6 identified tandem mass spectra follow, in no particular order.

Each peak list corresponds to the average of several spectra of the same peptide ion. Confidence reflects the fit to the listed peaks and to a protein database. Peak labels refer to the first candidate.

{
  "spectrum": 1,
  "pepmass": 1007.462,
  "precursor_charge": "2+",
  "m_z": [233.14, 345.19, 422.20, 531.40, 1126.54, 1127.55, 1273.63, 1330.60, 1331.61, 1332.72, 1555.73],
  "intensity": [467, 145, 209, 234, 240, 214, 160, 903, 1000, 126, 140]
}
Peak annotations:
m/z 1330.60: y11
m/z 1126.54: y9
m/z 531.40: y4
m/z 1127.55: y9 13C
m/z 422.20: b4
m/z 1273.63: y10
m/z 345.19: y3
First choice: Q(-17.03)VNPYVGFEMGYDWLGR, 0.90

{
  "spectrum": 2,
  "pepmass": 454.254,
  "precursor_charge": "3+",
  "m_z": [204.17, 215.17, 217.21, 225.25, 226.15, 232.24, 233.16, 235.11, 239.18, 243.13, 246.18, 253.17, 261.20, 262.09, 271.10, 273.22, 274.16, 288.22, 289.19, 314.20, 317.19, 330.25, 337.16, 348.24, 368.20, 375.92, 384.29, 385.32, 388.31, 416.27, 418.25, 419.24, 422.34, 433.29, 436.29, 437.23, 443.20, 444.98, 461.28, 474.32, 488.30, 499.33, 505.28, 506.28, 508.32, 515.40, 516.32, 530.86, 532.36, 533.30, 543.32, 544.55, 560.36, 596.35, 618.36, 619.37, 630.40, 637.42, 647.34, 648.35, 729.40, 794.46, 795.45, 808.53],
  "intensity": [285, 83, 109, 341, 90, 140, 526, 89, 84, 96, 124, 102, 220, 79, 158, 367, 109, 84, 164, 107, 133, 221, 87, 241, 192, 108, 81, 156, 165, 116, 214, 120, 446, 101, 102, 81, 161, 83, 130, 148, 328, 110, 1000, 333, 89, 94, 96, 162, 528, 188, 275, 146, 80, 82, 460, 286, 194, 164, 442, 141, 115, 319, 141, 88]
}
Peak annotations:
m/z 422.34: y8^2+
m/z 204.17: y2
m/z 388.31: y4
m/z 317.19: y3
m/z 516.32: y5
First choice: GLPYSIVN(+0.98)QALGK, 0.90

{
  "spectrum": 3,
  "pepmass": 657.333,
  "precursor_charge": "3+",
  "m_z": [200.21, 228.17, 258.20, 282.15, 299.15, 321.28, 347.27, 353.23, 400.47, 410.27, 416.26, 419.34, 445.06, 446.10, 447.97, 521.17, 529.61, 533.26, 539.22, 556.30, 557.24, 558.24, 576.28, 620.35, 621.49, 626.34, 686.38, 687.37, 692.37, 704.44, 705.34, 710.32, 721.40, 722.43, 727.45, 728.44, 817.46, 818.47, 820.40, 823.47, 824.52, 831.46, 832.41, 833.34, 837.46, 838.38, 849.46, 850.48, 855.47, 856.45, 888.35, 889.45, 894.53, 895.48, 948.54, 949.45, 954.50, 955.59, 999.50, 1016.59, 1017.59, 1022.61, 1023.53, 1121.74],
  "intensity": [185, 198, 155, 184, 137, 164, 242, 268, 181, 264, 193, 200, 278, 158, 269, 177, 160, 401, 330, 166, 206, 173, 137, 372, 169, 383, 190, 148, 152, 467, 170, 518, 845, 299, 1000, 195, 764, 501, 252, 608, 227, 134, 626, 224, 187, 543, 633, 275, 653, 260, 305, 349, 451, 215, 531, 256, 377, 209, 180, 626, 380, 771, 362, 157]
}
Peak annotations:
m/z 721.40: y7
m/z 1022.61: b9
m/z 849.46: y8
m/z 823.47: b7
m/z 948.54: y9
m/z 710.32: b6
m/z 894.53: b8
m/z 533.26: y5
m/z 620.35: y6
m/z 1023.53: b9 13C
m/z 539.22: y10^2+
m/z 722.43: y7 13C
m/z 850.48: y8 13C
m/z 447.97: b8^2+
m/z 949.45: y9 13C
m/z 347.27: y3
m/z 824.52: b7 13C
m/z 895.48: b8 13C
m/z 621.49: y6 13C
m/z 1121.74: b10
m/z 258.20: y2-H2O
m/z 692.37: b6-H2O
m/z 831.46: y8-H2O
First choice: KL(+6.02)MDDTIAQVQTSGEAEK, 0.99

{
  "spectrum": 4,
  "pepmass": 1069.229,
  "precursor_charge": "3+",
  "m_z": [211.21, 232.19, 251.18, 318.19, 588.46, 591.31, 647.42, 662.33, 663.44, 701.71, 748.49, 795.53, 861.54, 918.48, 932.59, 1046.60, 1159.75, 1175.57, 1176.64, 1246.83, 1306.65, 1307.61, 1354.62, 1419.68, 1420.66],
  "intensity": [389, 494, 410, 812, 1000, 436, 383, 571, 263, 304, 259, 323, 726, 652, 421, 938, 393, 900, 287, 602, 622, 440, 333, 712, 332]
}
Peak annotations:
m/z 588.46: b11^2+
m/z 1046.60: y10 or b10
m/z 1175.57: b11
m/z 861.54: y8
m/z 1419.68: b13
m/z 918.48: b9
m/z 1306.65: b12
m/z 1246.83: y12
m/z 662.33: b7
m/z 1307.61: b12 13C
m/z 591.31: b6
m/z 932.59: y9
m/z 251.18: b2
m/z 1159.75: y11
m/z 1420.66: b13 13C
m/z 1176.64: b11 13C
m/z 663.44: b7 13C
First choice: HIGPDAAQQQEMLNAVGAQSLNAL(+6.02)TGQIVPK, 0.90

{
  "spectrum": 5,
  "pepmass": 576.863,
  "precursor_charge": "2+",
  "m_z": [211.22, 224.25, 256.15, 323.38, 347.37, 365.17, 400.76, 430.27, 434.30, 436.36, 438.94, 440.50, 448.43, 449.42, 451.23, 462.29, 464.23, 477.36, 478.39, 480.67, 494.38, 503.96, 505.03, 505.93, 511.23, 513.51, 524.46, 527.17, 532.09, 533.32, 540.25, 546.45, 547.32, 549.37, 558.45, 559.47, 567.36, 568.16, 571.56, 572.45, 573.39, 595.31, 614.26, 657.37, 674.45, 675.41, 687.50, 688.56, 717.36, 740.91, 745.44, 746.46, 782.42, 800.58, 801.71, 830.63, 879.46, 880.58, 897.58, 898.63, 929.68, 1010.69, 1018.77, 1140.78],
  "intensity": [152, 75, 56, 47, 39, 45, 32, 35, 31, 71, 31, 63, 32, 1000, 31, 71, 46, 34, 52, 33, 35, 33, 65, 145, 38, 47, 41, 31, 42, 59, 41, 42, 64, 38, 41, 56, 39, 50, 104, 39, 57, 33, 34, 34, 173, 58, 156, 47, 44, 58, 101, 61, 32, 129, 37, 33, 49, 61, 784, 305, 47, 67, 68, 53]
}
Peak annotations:
m/z 449.42: y8^2+
m/z 897.58: y8
m/z 898.63: y8 13C
m/z 687.50: y6
m/z 505.93: y9^2+
m/z 800.58: y7
m/z 436.36: y4
m/z 1010.69: y9
m/z 880.58: y8-NH3
m/z 573.39: y5
m/z 256.15: b3
m/z 688.56: y6 13C
m/z 717.36: b7
m/z 801.71: y7 13C
m/z 400.76: y7^2+
m/z 448.43: b5-H2O
First choice: AALPLNHL(+6.02)VAK, 0.99

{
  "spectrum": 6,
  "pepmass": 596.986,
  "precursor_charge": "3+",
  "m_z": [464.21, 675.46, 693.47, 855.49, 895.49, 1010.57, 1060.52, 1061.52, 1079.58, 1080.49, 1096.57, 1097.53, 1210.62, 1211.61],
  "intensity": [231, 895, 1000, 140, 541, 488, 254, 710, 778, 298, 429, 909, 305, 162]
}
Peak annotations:
m/z 693.47: y6
m/z 1097.53: y10
m/z 675.46: y6-H2O or b6-NH3
m/z 895.49: y8
m/z 1010.57: y9
m/z 1096.57: b10
m/z 1210.62: y11
m/z 1211.61: y11 13C
First choice: QLTHVLSDDSVAEQL(+6.02)K, 0.90

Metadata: Organism of origin: Escherichia coli. Fragmentation = HCD. Fragment m/z values are accurate only to about 0.5.